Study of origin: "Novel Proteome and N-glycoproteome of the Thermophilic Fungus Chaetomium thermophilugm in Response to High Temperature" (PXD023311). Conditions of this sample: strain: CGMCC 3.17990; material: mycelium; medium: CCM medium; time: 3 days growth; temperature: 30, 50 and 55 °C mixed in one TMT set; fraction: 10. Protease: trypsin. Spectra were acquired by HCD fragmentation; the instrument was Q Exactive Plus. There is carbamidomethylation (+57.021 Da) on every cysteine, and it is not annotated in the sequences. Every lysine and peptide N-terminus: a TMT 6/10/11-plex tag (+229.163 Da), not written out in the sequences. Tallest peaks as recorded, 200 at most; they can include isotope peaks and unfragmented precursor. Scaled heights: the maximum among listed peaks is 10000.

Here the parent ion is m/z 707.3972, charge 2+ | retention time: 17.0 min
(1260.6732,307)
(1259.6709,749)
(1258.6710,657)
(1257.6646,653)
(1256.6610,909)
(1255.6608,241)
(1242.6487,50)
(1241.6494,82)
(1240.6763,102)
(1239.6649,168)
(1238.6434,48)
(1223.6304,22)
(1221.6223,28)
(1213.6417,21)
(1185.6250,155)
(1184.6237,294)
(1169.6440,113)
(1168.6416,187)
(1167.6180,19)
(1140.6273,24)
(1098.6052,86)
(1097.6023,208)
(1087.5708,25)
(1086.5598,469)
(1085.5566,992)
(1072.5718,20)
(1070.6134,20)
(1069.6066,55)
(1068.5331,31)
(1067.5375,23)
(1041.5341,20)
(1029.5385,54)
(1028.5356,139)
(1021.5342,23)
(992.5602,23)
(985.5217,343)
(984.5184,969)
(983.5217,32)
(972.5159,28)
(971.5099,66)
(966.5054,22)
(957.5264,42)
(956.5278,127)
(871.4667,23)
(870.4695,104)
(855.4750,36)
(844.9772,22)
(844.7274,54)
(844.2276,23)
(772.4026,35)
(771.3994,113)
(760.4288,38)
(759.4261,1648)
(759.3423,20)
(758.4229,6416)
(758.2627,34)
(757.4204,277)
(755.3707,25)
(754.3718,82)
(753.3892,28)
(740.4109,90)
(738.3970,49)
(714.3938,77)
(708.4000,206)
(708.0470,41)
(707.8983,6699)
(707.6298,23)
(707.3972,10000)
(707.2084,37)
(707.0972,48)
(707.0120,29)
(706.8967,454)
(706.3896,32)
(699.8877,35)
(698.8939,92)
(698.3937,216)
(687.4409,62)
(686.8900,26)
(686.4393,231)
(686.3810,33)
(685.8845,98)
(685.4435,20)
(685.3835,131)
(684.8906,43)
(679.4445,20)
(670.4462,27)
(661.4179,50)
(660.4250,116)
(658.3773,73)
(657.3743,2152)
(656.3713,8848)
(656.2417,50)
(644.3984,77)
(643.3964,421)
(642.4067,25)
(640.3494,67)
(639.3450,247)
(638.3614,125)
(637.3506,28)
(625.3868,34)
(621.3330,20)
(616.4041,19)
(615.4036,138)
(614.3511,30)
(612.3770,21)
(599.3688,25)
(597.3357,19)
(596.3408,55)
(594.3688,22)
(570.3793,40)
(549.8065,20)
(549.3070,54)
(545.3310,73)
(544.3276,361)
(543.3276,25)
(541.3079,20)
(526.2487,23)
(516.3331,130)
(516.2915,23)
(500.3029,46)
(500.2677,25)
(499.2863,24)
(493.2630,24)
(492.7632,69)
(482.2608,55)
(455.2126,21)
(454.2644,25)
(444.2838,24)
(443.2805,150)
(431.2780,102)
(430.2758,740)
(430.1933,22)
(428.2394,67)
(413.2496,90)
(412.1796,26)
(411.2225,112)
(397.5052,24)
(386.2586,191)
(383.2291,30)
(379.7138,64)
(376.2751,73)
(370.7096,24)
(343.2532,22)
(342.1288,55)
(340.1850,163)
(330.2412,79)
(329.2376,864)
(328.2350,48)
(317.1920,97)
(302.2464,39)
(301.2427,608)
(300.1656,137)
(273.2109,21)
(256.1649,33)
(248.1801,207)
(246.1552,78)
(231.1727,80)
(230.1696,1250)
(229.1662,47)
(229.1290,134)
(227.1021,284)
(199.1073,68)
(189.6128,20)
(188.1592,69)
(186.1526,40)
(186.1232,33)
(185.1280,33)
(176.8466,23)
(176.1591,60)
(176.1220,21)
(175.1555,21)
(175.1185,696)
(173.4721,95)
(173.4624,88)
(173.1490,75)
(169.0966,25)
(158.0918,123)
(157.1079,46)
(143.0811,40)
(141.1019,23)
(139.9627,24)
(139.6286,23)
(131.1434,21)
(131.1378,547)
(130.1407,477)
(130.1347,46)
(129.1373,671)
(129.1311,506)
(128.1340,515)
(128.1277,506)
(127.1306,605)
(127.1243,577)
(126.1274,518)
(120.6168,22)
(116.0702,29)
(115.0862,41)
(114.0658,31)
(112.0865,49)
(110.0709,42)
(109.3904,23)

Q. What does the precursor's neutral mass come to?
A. The value is 1412.780 Da, the product of (m/z − 1.00728) and 2.

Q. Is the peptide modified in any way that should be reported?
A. No, nothing to report.

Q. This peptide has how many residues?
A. Peptide length = 12 residues.

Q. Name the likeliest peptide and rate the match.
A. VGGTVDPELAAR - high, 99%

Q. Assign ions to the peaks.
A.
175.1185 y1
246.1552 y2
317.1920 y3
430.2758 y4
656.3713 y6
771.3994 y7
870.4695 y8
971.5099 y9
1028.5356 y10
1085.5566 y11
329.2376 b1
386.2586 b2
443.2805 b3
544.3276 b4
643.3964 b5
758.4229 b6
855.4750 b7
984.5184 b8
1097.6023 b9
1168.6416 b10
1239.6649 b11
157.1079 y1-H2O
158.0918 y1-NH3
229.1290 y2-NH3
300.1656 y3-NH3
413.2496 y4-NH3
541.3079 y5-H2O
638.3614 y6-H2O
639.3450 y6-NH3
753.3892 y7-H2O
754.3718 y7-NH3
1067.5375 y11-H2O
1068.5331 y11-NH3
625.3868 b5-H2O
740.4109 b6-H2O
966.5054 b8-H2O
301.2427 a1
516.3331 a4
615.4036 a5
956.5278 a8
1069.6066 a9
698.3937 precursor-H2O^2
707.3972 precursor^2
115.0862 internal AA-CO
143.0811 internal AA
185.1280 internal LA
199.1073 internal PE-CO
227.1021 internal PE
256.1649 internal LAA
340.1850 internal PEL
342.1288 internal DPE
411.2225 internal PELA
455.2126 internal DPEL
482.2608 internal PELAA
112.0865 imm. R-NH3
230.1696 whole tag
126.1274 tag reporter
127.1243 tag reporter
127.1306 tag reporter
128.1277 tag reporter
128.1340 tag reporter
129.1311 tag reporter
129.1373 tag reporter
130.1347 tag reporter
130.1407 tag reporter
131.1378 tag reporter
131.1434 tag reporter
176.1220 y1 iso1
231.1727 whole tag iso1
302.2464 a1 iso1
330.2412 b1 iso1
431.2780 y4 iso1
444.2838 b3 iso1
545.3310 b4 iso1
616.4041 a5 iso1
640.3494 y6-NH3 iso1
644.3984 b5 iso1
657.3743 y6 iso1
658.3773 y6 iso2
698.8939 precursor-H2O^2 iso1
707.8983 precursor^2 iso1
708.4000 precursor^2 iso2
755.3707 y7-NH3 iso1
759.4261 b6 iso1
760.4288 b6 iso2
772.4026 y7 iso1
871.4667 y8 iso1
957.5264 a8 iso1
972.5159 y9 iso1
985.5217 b8 iso1
1029.5385 y10 iso1
1070.6134 a9 iso1
1086.5598 y11 iso1
1087.5708 y11 iso2
1098.6052 b9 iso1
1169.6440 b10 iso1
1240.6763 b11 iso1

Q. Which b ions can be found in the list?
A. b1, b2, b3, b4, b5, b6, b7, b8, b9, b10 and b11.

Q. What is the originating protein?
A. chitin synthase (CTHT_0030060, G0S3N8, Chaetomium thermophilum), residues 72 to 83.

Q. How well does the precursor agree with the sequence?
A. The error is -2.0 ppm relative to the theoretical m/z of 707.3986.

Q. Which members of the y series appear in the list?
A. y1, y2, y3, y4, y6, y7, y8, y9, y10 and y11.